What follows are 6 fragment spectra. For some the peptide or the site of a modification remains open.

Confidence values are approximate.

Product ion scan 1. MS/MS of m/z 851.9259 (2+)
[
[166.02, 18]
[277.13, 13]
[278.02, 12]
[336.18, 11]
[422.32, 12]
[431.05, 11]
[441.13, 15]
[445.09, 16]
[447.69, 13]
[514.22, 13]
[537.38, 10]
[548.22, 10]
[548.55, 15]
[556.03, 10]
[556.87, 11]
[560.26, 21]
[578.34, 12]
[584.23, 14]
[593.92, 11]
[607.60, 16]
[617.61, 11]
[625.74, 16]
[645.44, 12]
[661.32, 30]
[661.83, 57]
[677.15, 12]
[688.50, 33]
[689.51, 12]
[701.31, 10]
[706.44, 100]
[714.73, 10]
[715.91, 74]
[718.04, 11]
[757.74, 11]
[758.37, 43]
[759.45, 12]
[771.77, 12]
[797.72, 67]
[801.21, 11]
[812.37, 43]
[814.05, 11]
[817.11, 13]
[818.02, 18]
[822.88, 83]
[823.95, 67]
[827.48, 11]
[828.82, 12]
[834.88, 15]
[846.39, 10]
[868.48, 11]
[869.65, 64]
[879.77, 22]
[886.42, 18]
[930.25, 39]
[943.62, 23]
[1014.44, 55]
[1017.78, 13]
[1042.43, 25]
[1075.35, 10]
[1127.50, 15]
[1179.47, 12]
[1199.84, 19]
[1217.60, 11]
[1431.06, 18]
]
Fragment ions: 445.09 -> b4-H2O+ | 548.22 -> a5+ | 661.32 -> y6+ | 758.37 -> y7+ | 759.45 -> y7+ M+1 | 886.42 -> y8+ | 1014.44 -> y9+ | 1042.43 -> b9+ | 1127.50 -> y10+
Candidate: VM(ox)ESLIQQPN(deam)GKGER (prob. 0.30); or something unlisted (prob. 0.70)

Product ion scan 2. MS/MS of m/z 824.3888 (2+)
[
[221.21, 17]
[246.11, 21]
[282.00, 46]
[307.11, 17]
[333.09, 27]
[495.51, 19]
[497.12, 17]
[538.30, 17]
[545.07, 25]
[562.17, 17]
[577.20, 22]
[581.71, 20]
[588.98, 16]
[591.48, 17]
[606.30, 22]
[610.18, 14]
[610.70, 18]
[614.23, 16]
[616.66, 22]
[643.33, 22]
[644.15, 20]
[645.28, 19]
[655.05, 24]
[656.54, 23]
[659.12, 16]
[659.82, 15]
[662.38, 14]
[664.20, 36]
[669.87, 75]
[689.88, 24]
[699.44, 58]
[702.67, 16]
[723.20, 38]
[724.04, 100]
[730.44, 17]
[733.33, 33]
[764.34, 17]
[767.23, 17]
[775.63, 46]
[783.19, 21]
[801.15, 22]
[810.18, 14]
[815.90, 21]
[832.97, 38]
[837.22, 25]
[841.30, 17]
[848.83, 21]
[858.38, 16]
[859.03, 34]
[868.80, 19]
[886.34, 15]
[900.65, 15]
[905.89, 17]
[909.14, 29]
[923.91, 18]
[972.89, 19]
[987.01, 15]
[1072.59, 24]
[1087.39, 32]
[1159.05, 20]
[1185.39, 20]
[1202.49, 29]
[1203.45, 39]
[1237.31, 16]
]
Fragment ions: 246.11 -> y2+ | 282.00 -> b3-NH3+ | 333.09 -> y3+ | 643.33 -> y5+ | 662.38 -> b6+ | 841.30 -> y7-NH3+ | 858.38 -> y7+ | 886.34 -> b8-H2O+ | 1087.39 -> y9+ | 1202.49 -> y10+
Candidate: QAVM(ox)N(deam)TQNTFYSVK (prob. 0.45); or something unlisted (prob. 0.55)

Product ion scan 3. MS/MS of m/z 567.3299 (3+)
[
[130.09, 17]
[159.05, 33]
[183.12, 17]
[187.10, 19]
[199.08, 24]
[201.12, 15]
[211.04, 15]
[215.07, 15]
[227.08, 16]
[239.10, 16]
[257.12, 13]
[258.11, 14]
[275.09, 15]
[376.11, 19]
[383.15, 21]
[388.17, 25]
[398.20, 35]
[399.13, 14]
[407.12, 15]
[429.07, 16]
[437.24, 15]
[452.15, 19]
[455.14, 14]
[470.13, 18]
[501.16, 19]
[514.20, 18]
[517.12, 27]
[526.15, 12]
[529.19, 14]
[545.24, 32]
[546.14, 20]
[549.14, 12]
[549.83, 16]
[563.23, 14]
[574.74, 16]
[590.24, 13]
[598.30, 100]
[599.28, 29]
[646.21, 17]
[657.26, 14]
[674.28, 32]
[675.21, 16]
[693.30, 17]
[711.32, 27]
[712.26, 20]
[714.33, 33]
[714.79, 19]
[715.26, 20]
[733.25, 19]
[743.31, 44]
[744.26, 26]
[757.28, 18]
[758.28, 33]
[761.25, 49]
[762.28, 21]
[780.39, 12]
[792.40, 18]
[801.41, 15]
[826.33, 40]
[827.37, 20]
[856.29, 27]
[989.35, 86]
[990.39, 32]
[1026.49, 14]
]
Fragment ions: 257.12 -> y2-H2O+ | 275.09 -> y2+ | 388.17 -> y3+ | 398.20 -> b3+ | 399.13 -> b3+ M+1 | 470.13 -> y8++ | 501.16 -> y4+ | 514.20 -> y9++ | 545.24 -> b4+ | 598.30 -> y5+ | 599.28 -> y5+ M+1 | 657.26 -> b5-NH3+ or b11++ | 674.28 -> b5+ | 675.21 -> b5+ M+1 | 711.32 -> y6+ | 743.31 -> b6-H2O+ | 761.25 -> b6+ | 762.28 -> b6+ M+1 | 826.33 -> y7+ | 827.37 -> y7+ M+1 | 989.35 -> b8+ | 990.39 -> b8+ M+1 | 1026.49 -> y9+
Candidate: RLQFESLDLPLLQK (prob. 0.99)
Monoisotopic mass: 1698.9669 Da; Share of listed intensity explained: 48%; Organism: Trichodesmium erythraeum; Residues the ladder does not order: R1-Q3, Q13-K14

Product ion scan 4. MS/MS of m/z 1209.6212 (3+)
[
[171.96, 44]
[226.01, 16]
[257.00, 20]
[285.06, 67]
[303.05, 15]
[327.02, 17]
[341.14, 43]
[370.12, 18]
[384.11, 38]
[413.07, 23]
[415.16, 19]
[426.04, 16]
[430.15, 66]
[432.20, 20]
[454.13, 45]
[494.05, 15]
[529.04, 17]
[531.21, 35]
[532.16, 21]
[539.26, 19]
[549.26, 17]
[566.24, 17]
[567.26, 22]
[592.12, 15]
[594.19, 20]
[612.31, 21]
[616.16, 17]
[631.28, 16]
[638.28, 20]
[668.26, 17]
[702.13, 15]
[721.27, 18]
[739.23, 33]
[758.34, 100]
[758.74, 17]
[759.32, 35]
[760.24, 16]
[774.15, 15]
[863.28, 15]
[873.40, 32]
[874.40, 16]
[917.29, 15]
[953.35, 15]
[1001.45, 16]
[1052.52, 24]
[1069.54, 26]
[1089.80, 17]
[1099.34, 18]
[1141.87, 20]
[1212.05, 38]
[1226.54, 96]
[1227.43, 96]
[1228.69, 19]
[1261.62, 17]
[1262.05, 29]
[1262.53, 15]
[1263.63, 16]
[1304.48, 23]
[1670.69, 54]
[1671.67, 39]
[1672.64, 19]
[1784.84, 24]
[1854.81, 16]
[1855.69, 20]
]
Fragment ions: 171.96 -> b2+ | 257.00 -> a3+ | 285.06 -> b3+ | 384.11 -> b4+ | 413.07 -> y4-NH3+ | 430.15 -> y4+ | 531.21 -> y5+ | 566.24 -> y11++ | 594.19 -> b6-NH3+ | 612.31 -> y6-H2O+ | 758.34 -> y8+ | 873.40 -> y9+ | 874.40 -> y9+ M+1 | 917.29 -> b8-NH3+ | 1001.45 -> y10+ | 1099.34 -> y21++ | 1212.05 -> y23++ | 1262.05 -> y24++ | 1304.48 -> b24-H2O++ | 1784.84 -> y17+
Candidate: GNIVLNYC(cam)GITPQDLIAISDLEPQ(deam)KDGAVTPGTR (prob. 0.45); or GNIVLN(deam)YC(cam)GITPQDLIAISDLEPQKDGAVTPGTR (prob. 0.25); or GNIVLNYC(cam)GITPQ(deam)DLIAISDLEPQKDGAVTPGTR (prob. 0.15); or GNIVLNYC(cam)GITPQDLIAISDLEPQKDGAVTPGTR isolated at M+1 (prob. 0.05)
Organism: Trichodesmium erythraeum

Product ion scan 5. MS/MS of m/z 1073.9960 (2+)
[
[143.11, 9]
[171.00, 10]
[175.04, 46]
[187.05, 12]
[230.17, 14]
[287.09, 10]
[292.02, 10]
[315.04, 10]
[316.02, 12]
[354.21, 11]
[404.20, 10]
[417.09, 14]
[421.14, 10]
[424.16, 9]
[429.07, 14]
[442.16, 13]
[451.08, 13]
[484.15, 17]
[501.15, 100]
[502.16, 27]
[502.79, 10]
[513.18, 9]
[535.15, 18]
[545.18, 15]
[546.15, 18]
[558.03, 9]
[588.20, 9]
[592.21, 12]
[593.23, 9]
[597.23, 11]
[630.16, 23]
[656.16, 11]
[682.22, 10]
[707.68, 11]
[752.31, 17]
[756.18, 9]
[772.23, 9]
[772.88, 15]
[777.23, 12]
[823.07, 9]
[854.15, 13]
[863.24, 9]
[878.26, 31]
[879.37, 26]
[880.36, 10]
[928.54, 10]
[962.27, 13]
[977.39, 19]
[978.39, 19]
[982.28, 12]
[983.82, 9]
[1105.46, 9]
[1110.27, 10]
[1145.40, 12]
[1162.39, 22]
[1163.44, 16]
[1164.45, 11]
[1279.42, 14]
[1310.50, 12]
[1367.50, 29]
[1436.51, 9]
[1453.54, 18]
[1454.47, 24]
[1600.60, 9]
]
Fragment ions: 143.11 -> a2+ | 171.00 -> b2+ | 175.04 -> y1+ | 404.20 -> y3+ | 484.15 -> y4-NH3+ | 501.15 -> y4+ | 502.16 -> y4+ M+1 | 630.16 -> y5+ | 777.23 -> y6+ | 878.26 -> y7+ | 977.39 -> y8+ | 1105.46 -> y9+ | 1145.40 -> y10-NH3+ | 1162.39 -> y10+ | 1163.44 -> y10+ M+1 | 1436.51 -> y13-NH3+ | 1453.54 -> y13+ | 1600.60 -> y14+
Candidate: GIFN(deam)GGFSGFGQVTFEPNDR (prob. 0.55); or GIFNGGFSGFGQ(deam)VTFEPNDR (prob. 0.30)
Organism: Trichodesmium erythraeum

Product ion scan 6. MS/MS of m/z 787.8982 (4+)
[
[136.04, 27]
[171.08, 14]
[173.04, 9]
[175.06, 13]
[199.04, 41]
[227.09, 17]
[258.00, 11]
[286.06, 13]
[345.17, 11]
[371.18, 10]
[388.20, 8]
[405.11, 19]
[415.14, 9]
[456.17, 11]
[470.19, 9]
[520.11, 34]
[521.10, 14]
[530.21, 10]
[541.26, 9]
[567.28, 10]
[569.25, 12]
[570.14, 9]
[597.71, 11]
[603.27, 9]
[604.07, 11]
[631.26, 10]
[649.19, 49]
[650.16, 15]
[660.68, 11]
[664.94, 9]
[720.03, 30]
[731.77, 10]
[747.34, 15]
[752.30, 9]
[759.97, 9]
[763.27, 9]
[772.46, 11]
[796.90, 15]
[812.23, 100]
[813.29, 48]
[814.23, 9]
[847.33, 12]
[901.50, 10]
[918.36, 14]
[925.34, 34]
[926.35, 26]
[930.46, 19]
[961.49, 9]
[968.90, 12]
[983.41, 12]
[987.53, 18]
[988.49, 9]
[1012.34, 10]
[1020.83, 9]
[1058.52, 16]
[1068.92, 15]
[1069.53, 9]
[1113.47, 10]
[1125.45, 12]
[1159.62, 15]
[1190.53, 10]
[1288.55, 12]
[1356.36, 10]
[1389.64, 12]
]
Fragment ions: 136.04 -> immonium Y | 171.08 -> a2+ | 175.06 -> y1+ | 199.04 -> b2+ | 286.06 -> y2-H2O+ | 405.11 -> y3+ | 456.17 -> b4+ | 520.11 -> y4+ | 521.10 -> y4+ M+1 | 541.26 -> a5+ | 569.25 -> b5+ | 649.19 -> y5+ | 650.16 -> y5+ M+1 | 812.23 -> y6+ | 813.29 -> y6+ M+1 | 925.34 -> y7+ | 983.41 -> b18++ | 1012.34 -> y8+ | 1068.92 -> b20++ | 1356.36 -> y12+
Candidate: VVEQLKPLLDKGDMIIDGGN(deam)SLYEDTER (prob. 0.90)
Monoisotopic mass: 3147.5646 Da; Share of listed intensity explained: 49%; Organism: Trichodesmium erythraeum; Residues the ladder does not order: E3-Q4, K6-I16, D17-G18, G19-N20, T26-E27

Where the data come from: The sample comes from Trichodesmium erythraeum IMS101. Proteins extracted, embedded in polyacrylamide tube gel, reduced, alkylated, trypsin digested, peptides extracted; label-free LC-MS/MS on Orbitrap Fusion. Sample details: strain: IMS101. Digest: trypsin. Data were collected on Orbitrap Fusion. Fragment m/z values are accurate only to about 0.5.